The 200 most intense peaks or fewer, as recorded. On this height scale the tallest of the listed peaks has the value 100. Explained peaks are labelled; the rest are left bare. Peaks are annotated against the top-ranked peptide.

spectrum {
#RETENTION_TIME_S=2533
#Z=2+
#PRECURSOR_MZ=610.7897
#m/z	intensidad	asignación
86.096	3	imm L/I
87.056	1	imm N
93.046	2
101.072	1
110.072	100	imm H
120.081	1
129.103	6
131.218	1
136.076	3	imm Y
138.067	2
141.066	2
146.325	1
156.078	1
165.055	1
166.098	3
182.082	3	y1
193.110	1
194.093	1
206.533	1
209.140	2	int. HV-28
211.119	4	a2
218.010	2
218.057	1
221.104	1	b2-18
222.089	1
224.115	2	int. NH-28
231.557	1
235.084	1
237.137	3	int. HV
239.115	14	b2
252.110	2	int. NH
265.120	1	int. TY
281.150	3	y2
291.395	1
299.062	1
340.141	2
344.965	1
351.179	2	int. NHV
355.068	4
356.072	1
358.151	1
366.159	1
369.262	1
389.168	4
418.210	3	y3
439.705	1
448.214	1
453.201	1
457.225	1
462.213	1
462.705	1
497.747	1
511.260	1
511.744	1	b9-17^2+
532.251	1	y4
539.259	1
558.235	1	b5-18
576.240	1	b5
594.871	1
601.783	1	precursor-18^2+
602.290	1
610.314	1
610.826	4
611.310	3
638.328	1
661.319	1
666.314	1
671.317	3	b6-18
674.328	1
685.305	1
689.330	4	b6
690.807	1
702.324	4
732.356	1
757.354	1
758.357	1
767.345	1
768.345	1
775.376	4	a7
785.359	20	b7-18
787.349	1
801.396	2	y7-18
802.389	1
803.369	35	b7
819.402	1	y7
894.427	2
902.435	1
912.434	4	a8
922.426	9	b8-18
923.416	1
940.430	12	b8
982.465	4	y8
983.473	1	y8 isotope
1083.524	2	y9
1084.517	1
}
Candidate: HTYSSLNHVY
Chance of being right: 0.99
Monoisotopic mass: 1219.5622 Da
From protein: FAST kinase domain-containing protein 2, mitochondrial (FASTKD2, Q9NYY8)
Protein positions: 461-470
Protein's organism: Homo sapiens
Measured neutral mass: 1219.565 Da

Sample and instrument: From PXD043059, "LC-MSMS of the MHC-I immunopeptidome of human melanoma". The sample is from Homo sapiens. The sample: extract: MHC class I immunoprecipitated peptides. Protease: none. Source instrument: orbitrap.